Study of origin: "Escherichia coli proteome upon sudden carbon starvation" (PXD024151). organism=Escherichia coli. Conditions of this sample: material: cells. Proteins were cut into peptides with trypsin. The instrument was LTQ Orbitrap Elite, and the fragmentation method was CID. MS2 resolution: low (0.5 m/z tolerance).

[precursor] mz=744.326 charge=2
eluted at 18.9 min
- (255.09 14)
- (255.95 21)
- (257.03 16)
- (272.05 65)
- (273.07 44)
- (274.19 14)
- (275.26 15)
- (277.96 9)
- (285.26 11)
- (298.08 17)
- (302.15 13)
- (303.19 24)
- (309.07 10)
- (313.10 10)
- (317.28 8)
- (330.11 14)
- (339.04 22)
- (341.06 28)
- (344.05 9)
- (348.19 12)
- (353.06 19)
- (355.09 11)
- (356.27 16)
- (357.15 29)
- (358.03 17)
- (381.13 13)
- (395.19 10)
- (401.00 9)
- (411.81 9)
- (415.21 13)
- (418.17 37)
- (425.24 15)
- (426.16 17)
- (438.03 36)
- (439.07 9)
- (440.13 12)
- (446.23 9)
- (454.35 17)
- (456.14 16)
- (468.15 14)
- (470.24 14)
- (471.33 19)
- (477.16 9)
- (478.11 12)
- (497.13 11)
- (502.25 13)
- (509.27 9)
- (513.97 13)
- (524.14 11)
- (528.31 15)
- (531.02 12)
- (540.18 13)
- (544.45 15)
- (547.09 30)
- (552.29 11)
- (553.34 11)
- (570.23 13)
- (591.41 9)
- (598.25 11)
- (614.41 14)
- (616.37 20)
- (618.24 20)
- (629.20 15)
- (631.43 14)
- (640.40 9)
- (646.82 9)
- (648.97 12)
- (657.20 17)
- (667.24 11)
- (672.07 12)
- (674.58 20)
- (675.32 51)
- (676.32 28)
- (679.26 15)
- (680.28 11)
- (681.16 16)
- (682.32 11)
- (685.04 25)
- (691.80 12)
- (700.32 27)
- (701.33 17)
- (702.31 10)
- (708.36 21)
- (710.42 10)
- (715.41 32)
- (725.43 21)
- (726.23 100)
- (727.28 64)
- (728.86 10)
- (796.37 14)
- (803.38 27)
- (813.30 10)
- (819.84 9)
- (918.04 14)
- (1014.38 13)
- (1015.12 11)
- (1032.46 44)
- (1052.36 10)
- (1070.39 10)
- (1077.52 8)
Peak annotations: y2+ = 303.19 | b4+ = 357.15 | y3+ = 418.17 | b5+ = 456.14 | y4+ = 547.09 | b6-H2O+ = 552.29 | b6+ = 570.23 | y5+ = 618.24 | b7-H2O+ = 667.24 | y6+ = 675.32 | y6+ isotope = 676.32 | y7+ = 803.38 | b8+ = 813.30 | y9+ = 1032.46 | b11+ = 1070.39
Leading candidate: [+26.0157]-GGESVNDQGAEDQR
Est. probability: 70%
Alternative assignments: none close